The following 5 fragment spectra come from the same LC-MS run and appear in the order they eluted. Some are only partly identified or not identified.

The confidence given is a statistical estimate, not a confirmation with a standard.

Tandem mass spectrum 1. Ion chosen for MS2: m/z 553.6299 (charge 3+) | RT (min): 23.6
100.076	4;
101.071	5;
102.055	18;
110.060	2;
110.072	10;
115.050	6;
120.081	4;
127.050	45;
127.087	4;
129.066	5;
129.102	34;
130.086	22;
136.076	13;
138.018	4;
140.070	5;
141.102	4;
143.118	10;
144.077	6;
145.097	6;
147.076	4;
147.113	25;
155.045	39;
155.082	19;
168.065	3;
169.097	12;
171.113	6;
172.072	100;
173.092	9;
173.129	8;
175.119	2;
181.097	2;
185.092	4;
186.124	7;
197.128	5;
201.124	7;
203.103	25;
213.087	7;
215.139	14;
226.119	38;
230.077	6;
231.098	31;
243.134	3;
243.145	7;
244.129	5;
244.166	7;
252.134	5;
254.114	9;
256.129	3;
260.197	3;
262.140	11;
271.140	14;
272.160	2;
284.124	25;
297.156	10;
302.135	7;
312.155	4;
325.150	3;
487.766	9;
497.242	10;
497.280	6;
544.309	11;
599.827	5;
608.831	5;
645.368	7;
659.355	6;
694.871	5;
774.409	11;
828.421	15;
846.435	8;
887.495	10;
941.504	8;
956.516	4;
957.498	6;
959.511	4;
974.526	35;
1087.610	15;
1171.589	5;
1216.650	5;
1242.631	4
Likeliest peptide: GNVATEISIERNLDK
Probability correct: 99%
Modifications: none | Elemental formula: C69H119N21O26 | Calculated monoisotopic mass: 1657.8635 Da | Bond coverage: 11 of 14 | Taxon: Equus caballus | Observed mass: 1657.868 Da | Order not fixed by the main ion series: G1-N2, R11-L13
Peaks accounted for: 102.055: immonium E, 129.102: y1-H2O, 130.086: y1-NH3, 143.118: internal VA-CO, 144.077: a2, 145.097: internal AT-CO, 147.113: y1, 155.045: b2-NH3, 155.082: internal AT-H2O, 171.113: internal VA, 172.072: b2, 173.092: internal AT, 173.129: internal IS-CO, 201.124: internal IS, 203.103: internal TE-CO, 213.087: internal TE-H2O, 215.139: internal EI-CO, 231.098: internal TE, 243.134: internal EI, 243.145: a3, 244.129: y2-H2O, 254.114: b3-NH3, 262.140: y2, 271.140: b3, 272.160: internal VAT, 284.124: internal ATE-H2O, 302.135: internal ATE, 325.150: b4-NH3, 487.766: y8^2+, 544.309: y9^2+, 599.827: y10-H2O^2+, 608.831: y10^2+, 645.368: y5, 659.355: y11^2+, 694.871: y12^2+, 774.409: y6, 887.495: y7, 956.516: y8-H2O, 957.498: y8-NH3, 974.526: y8, 1087.610: y9, 1216.650: y10

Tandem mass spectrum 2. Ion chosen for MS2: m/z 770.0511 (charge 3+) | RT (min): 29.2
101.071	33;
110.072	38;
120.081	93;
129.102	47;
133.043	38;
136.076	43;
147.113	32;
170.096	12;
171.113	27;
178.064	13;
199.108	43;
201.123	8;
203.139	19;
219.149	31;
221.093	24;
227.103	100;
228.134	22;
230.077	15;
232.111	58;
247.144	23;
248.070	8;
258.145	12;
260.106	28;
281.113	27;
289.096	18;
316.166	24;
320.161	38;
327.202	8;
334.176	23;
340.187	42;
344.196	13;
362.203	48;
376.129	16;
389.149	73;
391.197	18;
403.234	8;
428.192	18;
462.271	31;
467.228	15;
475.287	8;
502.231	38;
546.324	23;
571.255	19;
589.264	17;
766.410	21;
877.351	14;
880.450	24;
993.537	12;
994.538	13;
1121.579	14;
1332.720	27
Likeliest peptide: C(+57.02)VEISC(+57.02)QVPEILNGYAISQK
Probability correct: 99%
Modifications: carbamidomethylation on C1 and carbamidomethylation on C6 | Elemental formula: C99H162N26O33S2 | Calculated monoisotopic mass: 2307.1239 Da | Bond coverage: 13 of 19 | Taxon: Equus caballus | Observed mass: 2307.131 Da | Order not fixed by the main ion series: C1-V2, C6-Q7, P9-I11, G14-Y15, S18-Q19
Peaks accounted for: 101.071: immonium Q, 129.102: y1-H2O, 133.043: a1, 136.076: immonium Y, 147.113: y1, 232.111: a2, 258.145: y2-NH3, 260.106: b2, 340.187: internal PEI, 344.196: y3-H2O, 362.203: y3, 376.129: internal SC(+57.02)Q, 389.149: b3, 475.287: y4, 502.231: b4, 546.324: y5, 571.255: b5-H2O, 589.264: b5, 766.410: y7, 877.351: b7, 880.450: y8, 993.537: y9, 994.538: y9 iso1, 1332.720: y12

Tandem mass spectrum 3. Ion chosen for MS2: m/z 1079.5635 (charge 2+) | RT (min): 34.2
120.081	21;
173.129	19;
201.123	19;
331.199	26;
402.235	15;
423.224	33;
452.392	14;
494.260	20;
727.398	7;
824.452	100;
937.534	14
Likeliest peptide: SLEGFLDC(+57.02)SLVLPPLDAPSK
Probability correct: 90%
Modifications: carbamidomethylation on C8 | Elemental formula: C97H156N22O31S | Calculated monoisotopic mass: 2157.1028 Da | Bond coverage: 6 of 19 | Taxon: Equus caballus | Observed mass: 2157.112 Da | Order not fixed by the main ion series: S1-L2, E3-V11, P14-D16, P18-K20
Peaks accounted for: 120.081: immonium F, 173.129: a2, 201.123: b2, 331.199: y3, 402.235: y4, 423.224: internal PPLD, 494.260: internal PPLDA, 727.398: y7, 824.452: y8, 937.534: y9

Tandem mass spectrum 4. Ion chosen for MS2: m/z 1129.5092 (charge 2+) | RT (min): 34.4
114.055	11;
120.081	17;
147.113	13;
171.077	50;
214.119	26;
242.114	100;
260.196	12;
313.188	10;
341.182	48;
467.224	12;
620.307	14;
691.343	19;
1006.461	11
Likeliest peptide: (+42.01)-AGAVSGFSEEQFWEAC(+57.02)AELK
Probability correct: 90%
Modifications: acetylation on the N-terminus and carbamidomethylation on C16 | Elemental formula: C100H144N24O34S | Calculated monoisotopic mass: 2256.9997 Da | Bond coverage: 9 of 19 | Taxon: Equus caballus | Observed mass: 2257.004 Da | Order not fixed by the main ion series: S5-F12, W13-E14, C16-E18
Peaks accounted for: 114.055: b1, 120.081: immonium F, 147.113: y1, 171.077: b2, 214.119: a3, 242.114: b3, 260.196: y2, 313.188: a4, 341.182: b4, 467.224: b6-H2O, 620.307: y5, 691.343: y6, 1006.461: y8

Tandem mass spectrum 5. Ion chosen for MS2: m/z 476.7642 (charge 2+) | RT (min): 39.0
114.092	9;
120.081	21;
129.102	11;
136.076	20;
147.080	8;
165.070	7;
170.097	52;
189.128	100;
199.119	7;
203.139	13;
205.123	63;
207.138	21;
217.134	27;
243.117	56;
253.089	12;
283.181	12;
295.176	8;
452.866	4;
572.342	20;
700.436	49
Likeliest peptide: DHKLPNTK
Probability correct: 45%
Observed mass: 951.514 Da
Peaks accounted for: 129.102: y1-H2O, 253.089: b2, 572.342: y5, 700.436: y6

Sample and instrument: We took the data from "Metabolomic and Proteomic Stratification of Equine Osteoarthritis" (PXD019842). Organism of origin: Equus caballus. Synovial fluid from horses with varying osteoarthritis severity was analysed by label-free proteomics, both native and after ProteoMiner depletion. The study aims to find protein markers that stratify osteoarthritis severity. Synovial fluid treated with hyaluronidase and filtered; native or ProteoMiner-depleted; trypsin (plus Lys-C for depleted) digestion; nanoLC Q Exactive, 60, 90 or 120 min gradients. Sample conditions: material: synovial fluid; extract: ProteoMiner depleted. Peptides were generated by digestion with trypsin. The data come from Q Exactive.